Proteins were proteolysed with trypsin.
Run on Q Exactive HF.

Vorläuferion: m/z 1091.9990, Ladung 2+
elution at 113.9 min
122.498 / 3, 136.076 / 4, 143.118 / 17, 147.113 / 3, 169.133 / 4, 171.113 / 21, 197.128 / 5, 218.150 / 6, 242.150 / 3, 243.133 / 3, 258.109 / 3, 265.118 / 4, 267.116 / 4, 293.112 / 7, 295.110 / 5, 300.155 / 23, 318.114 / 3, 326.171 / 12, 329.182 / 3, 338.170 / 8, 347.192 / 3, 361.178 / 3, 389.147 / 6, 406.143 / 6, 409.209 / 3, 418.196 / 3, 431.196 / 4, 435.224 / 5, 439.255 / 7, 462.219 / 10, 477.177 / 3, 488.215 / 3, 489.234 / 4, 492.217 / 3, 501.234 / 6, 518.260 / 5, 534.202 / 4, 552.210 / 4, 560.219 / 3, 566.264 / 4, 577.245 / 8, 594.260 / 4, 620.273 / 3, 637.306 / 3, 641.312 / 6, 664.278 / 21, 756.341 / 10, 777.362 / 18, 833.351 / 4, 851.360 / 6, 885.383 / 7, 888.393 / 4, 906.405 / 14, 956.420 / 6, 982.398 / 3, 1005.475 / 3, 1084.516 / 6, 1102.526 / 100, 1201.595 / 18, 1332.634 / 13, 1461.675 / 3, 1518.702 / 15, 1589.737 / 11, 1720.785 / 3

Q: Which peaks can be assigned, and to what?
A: y1 at 147.11, y2 at 218.15, y3 at 347.19, y4 at 462.22, y5 at 577.25, y6 at 664.28, y7 at 777.36, y8 at 906.41, y9 at 1005.48, y10 at 1102.53, y11 at 1201.60, y12 at 1332.63, y13 at 1461.68, y14 at 1518.70, y15 at 1589.74, y16 at 1720.79, b2 at 171.11, b3 at 300.16, b5 at 594.26, b8 at 851.36, b9 at 982.40, y3-H2O at 329.18, y5-NH3 at 560.22, y8-H2O at 888.39, y10-H2O at 1084.52, b8-H2O at 833.35, a2 at 143.12, a5 at 566.26, internal VP-CO at 169.13, internal VP at 197.13, internal LE at 243.13, internal AGE at 258.11, internal EY-CO at 265.12, internal YM-CO at 267.12, internal EY at 293.11, internal YM at 295.11, internal GEM at 318.11, internal PVE at 326.17, internal MAGE at 389.15, internal PVEL at 439.26, internal PVELSD at 641.31, immonium Y at 136.08

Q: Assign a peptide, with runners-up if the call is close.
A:
1) GLEYMAGEMVPVELSDDEAK (confidence 99%)

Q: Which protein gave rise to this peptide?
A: Cytochrome c oxidase subunit III (fixP, A0AAI8QI59), residues 163 to 182.

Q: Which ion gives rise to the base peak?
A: Identity of m/z 1102.526: y10 - the last 10 residues (PVELSDDEAK), charge 1+.

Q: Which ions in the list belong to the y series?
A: y1, y2, y3, y4, y5, y6, y7, y8, y9, y10, y11, y12, y13, y14, y15 and y16.

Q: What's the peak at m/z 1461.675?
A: m/z 1461.675 is identified as y13, representing the last 13 residues (EMVPVELSDDEAK), charge 1+.